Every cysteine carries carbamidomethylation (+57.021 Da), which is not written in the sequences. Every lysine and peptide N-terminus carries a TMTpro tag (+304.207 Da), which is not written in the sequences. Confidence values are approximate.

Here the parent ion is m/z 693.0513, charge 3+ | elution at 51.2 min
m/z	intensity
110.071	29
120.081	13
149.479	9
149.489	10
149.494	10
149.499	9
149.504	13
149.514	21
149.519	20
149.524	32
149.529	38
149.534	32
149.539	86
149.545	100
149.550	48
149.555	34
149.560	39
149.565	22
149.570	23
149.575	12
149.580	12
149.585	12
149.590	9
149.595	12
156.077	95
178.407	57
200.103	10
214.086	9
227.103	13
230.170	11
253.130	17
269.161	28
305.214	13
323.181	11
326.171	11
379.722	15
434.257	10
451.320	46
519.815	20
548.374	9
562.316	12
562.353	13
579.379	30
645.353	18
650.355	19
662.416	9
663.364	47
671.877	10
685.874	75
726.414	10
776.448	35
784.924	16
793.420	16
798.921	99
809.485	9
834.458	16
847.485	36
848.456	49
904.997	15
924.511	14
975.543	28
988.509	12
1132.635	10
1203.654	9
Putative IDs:
- KWDTCAPEVILH (0.90)
Mods: only the fixed ones | Monoisotopic mass: 2076.1323 Da | Cleavages seen: 7 of 11 | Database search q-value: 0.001 | Stretches of unproven order: K1-D3, T4-C5, P7-E8
Interpreted peaks:
* 110.071 = H immonium
* 156.077 = y1
* 269.161 = y2
* 305.214 = whole tag
* 326.171 = PEV internal
* 519.815 = b3²⁺
* 650.355 = b5²⁺
* 685.874 = b6²⁺
* 798.921 = b8²⁺
* 848.456 = b9²⁺
* 904.997 = b10²⁺

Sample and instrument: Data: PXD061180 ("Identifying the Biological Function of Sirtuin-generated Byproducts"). Sample source (organism): Homo sapiens. Sample conditions: strain: HCT116; material: cell lysate; extract: soluble fraction after 48-58 °C heat gradient; multiplexed treatments: water control, O-acetyl-ADP-ribose, ADP-ribose, nicotinamide, NAD, AMP (1 mM each). Peptides were produced with trypsin as the protease. Instrument: Orbitrap Fusion Lumos (fragmentation by HCD).